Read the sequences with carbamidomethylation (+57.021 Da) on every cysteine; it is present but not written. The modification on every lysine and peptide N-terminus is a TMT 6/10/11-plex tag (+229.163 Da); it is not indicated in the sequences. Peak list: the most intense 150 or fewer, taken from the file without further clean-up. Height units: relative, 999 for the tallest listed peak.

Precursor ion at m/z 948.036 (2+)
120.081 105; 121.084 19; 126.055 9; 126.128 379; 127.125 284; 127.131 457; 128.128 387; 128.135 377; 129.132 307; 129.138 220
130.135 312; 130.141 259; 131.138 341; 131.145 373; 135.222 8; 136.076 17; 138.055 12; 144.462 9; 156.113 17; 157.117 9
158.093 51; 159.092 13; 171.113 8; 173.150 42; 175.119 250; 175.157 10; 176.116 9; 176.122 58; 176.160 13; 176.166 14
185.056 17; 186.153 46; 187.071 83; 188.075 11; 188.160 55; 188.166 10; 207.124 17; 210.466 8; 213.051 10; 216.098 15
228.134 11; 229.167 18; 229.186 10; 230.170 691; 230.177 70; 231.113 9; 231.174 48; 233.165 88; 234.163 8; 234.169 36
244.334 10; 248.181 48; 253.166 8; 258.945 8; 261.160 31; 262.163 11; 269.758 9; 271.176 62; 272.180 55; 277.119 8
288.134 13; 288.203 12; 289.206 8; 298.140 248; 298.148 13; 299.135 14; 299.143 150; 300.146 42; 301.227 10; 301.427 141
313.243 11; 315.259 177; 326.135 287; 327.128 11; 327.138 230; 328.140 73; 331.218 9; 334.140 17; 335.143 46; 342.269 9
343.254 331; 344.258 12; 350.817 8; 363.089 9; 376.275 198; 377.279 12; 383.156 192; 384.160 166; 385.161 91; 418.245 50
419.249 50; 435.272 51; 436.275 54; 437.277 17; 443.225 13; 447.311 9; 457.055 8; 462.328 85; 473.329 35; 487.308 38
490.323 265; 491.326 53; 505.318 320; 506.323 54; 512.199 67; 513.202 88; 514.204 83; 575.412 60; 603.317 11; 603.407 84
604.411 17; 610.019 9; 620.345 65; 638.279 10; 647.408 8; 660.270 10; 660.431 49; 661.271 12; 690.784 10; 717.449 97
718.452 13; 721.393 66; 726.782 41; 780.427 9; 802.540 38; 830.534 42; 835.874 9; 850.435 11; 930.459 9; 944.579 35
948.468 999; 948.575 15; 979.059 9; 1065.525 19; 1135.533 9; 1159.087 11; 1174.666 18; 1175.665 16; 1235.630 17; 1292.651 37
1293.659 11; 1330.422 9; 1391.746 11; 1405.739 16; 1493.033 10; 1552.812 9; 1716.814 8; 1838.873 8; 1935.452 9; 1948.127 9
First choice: LFIGGLNTETN[+0.9840]EK
Estimated confidence: 99%
Runners-up: n/a
Modifications: deamidation on N11
Elemental formula: C79[13C]8H141N17[15N]2O27
Bonds covered: 12 of 12
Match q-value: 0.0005
Measured neutral mass: 1894.057 Da
Stretches of unproven order: none
Peak labels:
- 376.275: y1
- 505.318: y2
- 620.345: y3
- 721.393: y4
- 850.435: y5
- 1065.525: y7
- 1235.630: y9
- 1292.651: y10
- 1405.739: y11
- 1552.812: y12
- 343.254: b1
- 490.323: b2
- 603.407: b3
- 660.431: b4
- 717.449: b5
- 830.534: b6
- 944.579: b7
- 1174.666: b9
- 487.308: y2-H2O
- 603.317: y3-NH3
- 315.259: a1
- 462.328: a2
- 575.412: a3
- 802.540: a6
- 228.134: internal IGG
- 120.081: immonium F
- 230.170: intact tag
- 126.128: reporter ion
- 127.125: reporter ion
- 127.131: reporter ion
- 128.128: reporter ion
- 128.135: reporter ion
- 129.132: reporter ion
- 129.138: reporter ion
- 130.135: reporter ion
- 130.141: reporter ion
- 131.138: reporter ion
- 131.145: reporter ion
- 121.084: immonium F M+1
- 231.174: intact tag M+1
- 344.258: b1 M+1
- 377.279: y1 M+1
- 491.326: b2 M+1
- 506.323: y2 M+1
- 604.411: b3 M+1
- 718.452: b5 M+1
- 1175.665: b9 M+1
- 1293.659: y10 M+1

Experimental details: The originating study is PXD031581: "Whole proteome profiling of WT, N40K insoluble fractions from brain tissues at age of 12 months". Biological source: Mus musculus. Conditions of this sample: run type: fraction series; material: hippocampus; time: 12 months of age; extract: RIPA-insoluble fraction (8 M urea, 2% SDS); tmt mix: wild type and N40K transgenic; fraction: 25. The enzyme used for digestion was trypsin. Which instrument and fragmentation? Q Exactive HF and HCD.